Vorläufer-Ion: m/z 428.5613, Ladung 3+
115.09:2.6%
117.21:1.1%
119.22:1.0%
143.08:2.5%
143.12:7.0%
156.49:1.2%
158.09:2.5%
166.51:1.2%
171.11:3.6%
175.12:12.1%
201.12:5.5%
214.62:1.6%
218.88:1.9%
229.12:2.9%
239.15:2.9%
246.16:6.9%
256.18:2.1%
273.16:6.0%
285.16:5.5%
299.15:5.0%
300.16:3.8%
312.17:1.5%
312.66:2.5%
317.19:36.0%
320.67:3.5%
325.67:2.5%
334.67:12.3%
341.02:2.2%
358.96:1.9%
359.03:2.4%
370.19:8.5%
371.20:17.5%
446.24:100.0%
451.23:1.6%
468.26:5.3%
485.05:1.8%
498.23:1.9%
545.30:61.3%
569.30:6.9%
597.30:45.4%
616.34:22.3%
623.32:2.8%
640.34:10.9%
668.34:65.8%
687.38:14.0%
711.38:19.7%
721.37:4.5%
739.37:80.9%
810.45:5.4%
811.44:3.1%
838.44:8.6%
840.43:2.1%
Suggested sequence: VRDPEAAVEAAR
How sure: almost certain
Modifications: none | Calculated mass: 1282.6630 Da | Precursor mass error: -0.7 ppm | Intensity explained: 92% | Bond coverage: 10 of 11 | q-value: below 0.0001 | Taxon: Ferrimicrobium acidiphilum | Measured neutral mass: 1282.662 Da
Labelled peaks:
mz,ion
115.09,AA-28 internal
143.08,AA internal
143.12,AV-28 internal
158.09,y1-17
171.11,AV internal
175.12,y1
214.62,y4-18^2
239.15,b2-17
246.16,y2
256.18,b2
273.16,y5^2
299.15,b5^2
300.16,y3-17
317.19,y3
325.67,b6-18^2
334.67,b6^2
370.19,b7^2
371.20,b3
446.24,y4
451.23,b4-17
468.26,b4
498.23,RDPE internal
545.30,y5
597.30,b5
616.34,y6
640.34,a6
668.34,b6
687.38,y7
711.38,a7
721.37,b7-18
739.37,b7
810.45,a8
838.44,b8

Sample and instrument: Sample species: Ferrimicrobium acidiphilum DSM 19497. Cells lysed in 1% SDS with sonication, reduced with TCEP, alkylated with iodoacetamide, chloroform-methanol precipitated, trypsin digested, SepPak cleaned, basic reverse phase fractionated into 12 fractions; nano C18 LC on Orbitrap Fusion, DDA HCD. Sample details: strain: DSM 19497; material: cells. Proteins were subjected to digestion with trypsin. Data were collected with HCD fragmentation on Orbitrap Fusion.